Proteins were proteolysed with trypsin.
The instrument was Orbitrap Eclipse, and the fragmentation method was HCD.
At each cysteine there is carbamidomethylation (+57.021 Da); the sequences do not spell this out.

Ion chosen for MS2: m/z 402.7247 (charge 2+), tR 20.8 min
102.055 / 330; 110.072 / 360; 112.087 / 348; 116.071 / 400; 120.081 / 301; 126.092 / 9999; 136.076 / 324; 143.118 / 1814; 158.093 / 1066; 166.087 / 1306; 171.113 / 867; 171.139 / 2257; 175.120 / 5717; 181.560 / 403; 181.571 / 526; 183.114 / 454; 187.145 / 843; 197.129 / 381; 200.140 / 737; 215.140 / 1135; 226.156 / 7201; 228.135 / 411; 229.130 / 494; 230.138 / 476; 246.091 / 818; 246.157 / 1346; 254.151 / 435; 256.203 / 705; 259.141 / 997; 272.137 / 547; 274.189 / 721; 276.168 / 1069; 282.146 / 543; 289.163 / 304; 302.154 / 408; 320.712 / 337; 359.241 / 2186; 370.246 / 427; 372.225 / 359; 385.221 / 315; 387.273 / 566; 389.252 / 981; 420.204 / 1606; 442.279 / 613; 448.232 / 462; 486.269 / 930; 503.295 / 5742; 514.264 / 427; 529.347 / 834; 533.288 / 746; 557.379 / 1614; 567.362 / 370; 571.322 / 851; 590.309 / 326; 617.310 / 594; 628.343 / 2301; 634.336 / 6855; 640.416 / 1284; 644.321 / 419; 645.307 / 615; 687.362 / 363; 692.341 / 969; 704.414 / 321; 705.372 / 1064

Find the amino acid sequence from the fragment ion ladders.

From precursor m/z 402.7247 and charge 2+, the neutral mass comes to 803.435 Da.

y series, C-terminal residue first, counted from water plus a proton (19.018):
y1 175.120: +156.102 = R
y2 289.163: +114.043 = N
y3 420.204: +131.041 = M
y4 533.288: +113.084 = L/I
y5 634.336: +101.048 = T
y6 705.372: +71.036 = A
From the end of the y ladder to the whole peptide (MH+): 99.07 = V

The peptide in the match is VATIMNR, at 803.432 Da by calculation. Telling L from I takes more than these masses.

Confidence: confident
Assigned peaks: 175.120 (y1), 289.163 (y2), 420.204 (y3), 533.288 (y4), 634.336 (y5), 705.372 (y6), 171.113 (b2), 158.093 (y1-NH3), 272.137 (y2-NH3), 617.310 (y5-NH3), 687.362 (y6-H2O), 254.151 (b3-H2O), 143.118 (a2), 112.087 (Imm-R-NH3)